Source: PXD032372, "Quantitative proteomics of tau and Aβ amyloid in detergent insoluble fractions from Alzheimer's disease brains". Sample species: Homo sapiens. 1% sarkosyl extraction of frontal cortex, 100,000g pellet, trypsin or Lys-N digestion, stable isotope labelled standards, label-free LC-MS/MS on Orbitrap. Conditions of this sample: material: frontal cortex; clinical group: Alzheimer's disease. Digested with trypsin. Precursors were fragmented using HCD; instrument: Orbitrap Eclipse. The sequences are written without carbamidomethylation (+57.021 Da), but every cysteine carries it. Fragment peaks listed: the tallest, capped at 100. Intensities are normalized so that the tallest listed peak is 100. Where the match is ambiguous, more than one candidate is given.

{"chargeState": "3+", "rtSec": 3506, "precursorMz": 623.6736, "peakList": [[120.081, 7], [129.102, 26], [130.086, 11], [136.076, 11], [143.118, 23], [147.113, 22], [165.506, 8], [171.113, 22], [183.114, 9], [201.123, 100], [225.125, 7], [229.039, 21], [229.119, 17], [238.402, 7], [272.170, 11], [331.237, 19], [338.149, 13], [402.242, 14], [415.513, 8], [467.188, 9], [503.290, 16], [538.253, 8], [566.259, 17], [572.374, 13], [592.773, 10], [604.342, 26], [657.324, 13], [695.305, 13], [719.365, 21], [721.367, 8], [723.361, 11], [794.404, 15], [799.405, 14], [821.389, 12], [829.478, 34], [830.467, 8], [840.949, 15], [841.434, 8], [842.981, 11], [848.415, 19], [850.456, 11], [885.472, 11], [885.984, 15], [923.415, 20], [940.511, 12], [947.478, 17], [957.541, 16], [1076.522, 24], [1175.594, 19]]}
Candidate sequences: {"VAQEKDQLQEQLQALK": 0.99}
PTMs: none | Theoretical neutral mass: 1868.0003 Da | Precursor mass error: -0.7 ppm | Explained intensity: 31% | Backbone bonds with an ion: 8 of 15 | Protein's organism: Homo sapiens | Measured neutral mass: 1867.999 Da | Residues the ladder does not order: Q3-Q7, E10-Q11, L12-Q13, A14-L15
Explained peaks: 129.102 [y1-H2O] | 130.086 [y1-NH3] | 143.118 [a2] | 147.113 [y1] | 171.113 [b2] | 331.237 [y3] | 572.374 [y5] | 799.405 [b7] | 829.478 [y7] | 840.949 [y14-H2O++] | 841.434 [y14-NH3++] | 885.472 [y15++] | 940.511 [y8-NH3] | 957.541 [y8]